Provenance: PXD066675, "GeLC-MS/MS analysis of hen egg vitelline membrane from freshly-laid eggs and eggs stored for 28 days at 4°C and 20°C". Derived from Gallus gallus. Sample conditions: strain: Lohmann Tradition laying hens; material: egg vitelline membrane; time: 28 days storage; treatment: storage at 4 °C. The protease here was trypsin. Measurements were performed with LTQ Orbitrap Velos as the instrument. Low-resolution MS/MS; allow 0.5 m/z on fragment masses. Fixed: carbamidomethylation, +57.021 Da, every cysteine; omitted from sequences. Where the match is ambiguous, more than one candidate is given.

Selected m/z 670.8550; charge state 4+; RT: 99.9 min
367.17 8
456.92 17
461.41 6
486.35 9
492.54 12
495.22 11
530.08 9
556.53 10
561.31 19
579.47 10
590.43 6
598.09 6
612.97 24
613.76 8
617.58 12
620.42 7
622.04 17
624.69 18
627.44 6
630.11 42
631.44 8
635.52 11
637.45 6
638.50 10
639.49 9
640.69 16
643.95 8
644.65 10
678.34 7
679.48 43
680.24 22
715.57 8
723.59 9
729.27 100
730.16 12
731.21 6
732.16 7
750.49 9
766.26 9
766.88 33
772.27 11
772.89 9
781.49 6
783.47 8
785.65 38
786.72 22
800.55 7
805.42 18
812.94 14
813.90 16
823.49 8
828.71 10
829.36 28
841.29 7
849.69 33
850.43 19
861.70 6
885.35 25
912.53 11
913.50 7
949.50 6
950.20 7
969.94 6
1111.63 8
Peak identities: 729.27 is y13++ | 679.48 is y12++ | 630.11 is y11++ | 785.65 is y14++ | 849.69 is y15++ | 885.35 is y16++ | 805.42 is y21+++ | 912.53 is b8 | 772.27 is y20+++ | 495.22 is b5 | 579.47 is y10++ | 766.26 is b7-NH3 or y20-H2O+++ | 1111.63 is b10 | 715.57 is b19+++ | 367.17 is b4 | 783.47 is b7 | 913.50 is b8 13C | 461.41 is y8++ | 590.43 is y16+++ | 637.45 is b6-H2O
Top hit: PVAVQCQEAQLVVTVHRDLFGTGR
Assignment confidence: confident
Other candidates: -
Elemental formula: C116H190N36O35S
Calculated mass: 2679.3915 Da
Organism: Gallus gallus
Observed mass: 2679.391 Da
Specificity: one end was not made by the enzyme
Residues whose order the peaks leave open: P1-A3, C6-Q7, V15-H16, R17-L19, F20-R24